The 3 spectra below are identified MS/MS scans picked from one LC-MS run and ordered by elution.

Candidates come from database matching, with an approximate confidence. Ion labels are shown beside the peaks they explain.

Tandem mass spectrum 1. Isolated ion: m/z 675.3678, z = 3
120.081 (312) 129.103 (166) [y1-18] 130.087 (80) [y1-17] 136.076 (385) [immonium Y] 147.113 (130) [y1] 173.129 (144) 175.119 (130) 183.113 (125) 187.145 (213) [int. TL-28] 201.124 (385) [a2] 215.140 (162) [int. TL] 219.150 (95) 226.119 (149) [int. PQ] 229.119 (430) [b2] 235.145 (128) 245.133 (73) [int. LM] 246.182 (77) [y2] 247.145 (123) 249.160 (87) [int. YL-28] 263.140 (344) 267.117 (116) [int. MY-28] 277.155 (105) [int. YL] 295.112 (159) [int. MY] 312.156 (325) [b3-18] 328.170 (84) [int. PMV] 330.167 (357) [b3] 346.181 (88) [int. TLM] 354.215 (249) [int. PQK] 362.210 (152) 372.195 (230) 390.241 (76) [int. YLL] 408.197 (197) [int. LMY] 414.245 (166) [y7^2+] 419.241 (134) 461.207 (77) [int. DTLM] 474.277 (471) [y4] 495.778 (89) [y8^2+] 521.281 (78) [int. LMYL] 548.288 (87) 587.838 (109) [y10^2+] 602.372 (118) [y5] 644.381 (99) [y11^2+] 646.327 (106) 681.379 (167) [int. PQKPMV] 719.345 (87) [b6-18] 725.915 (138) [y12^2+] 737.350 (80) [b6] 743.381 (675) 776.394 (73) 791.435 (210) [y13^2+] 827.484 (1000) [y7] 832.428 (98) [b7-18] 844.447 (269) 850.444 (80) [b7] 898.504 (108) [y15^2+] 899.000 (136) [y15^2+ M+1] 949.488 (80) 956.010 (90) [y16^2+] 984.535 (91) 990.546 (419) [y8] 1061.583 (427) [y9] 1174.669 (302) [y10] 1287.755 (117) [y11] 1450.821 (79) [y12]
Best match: IDTLMYLLAYPQKPMVK [90%]

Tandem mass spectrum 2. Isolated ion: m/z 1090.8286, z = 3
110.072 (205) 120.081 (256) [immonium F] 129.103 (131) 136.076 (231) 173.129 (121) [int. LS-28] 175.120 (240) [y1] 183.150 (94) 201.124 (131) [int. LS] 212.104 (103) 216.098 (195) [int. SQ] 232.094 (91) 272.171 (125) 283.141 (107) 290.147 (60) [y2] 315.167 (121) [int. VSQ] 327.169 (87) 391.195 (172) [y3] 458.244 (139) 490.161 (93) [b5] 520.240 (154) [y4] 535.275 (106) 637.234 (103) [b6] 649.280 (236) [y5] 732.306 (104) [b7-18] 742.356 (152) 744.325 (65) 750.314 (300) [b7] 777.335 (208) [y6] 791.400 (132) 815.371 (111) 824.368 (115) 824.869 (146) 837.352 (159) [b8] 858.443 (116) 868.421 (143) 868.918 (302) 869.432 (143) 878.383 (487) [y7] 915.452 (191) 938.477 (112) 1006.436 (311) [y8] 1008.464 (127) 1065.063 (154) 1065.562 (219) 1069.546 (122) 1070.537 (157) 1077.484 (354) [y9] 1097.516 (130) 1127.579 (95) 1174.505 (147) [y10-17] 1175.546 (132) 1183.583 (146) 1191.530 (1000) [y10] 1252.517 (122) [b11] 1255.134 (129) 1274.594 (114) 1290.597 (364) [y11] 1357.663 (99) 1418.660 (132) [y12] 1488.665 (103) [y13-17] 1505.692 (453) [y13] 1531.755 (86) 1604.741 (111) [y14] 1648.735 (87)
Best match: GMGEDFLSWNDLQATVSQVNAQTQEETDR as its M+1 isotope [90%]

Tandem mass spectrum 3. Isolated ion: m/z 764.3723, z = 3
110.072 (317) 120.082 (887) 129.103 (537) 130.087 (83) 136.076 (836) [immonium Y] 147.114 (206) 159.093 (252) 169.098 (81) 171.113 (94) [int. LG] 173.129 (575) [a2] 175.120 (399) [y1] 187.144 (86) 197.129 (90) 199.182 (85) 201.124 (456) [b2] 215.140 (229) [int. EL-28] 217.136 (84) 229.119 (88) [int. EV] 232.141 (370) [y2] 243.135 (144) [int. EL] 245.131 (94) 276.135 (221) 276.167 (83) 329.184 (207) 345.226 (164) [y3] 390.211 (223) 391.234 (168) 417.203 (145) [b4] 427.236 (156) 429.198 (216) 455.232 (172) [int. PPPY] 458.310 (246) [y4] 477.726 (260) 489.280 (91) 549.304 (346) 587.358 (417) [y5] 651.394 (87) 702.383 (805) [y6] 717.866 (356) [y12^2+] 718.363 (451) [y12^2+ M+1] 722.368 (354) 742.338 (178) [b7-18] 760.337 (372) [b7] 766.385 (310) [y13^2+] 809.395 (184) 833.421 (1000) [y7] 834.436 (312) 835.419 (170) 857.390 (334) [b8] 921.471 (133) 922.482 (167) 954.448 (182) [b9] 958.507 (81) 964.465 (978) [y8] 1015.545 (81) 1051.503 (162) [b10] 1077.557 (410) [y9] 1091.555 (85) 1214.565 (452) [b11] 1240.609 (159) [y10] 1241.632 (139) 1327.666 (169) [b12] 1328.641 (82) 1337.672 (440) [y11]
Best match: LSSEVEDPPPYLMMDELLGR [99%]

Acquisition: Organism of origin: Homo sapiens. The enzyme used for digestion was trypsin. Fragmentation by HCD.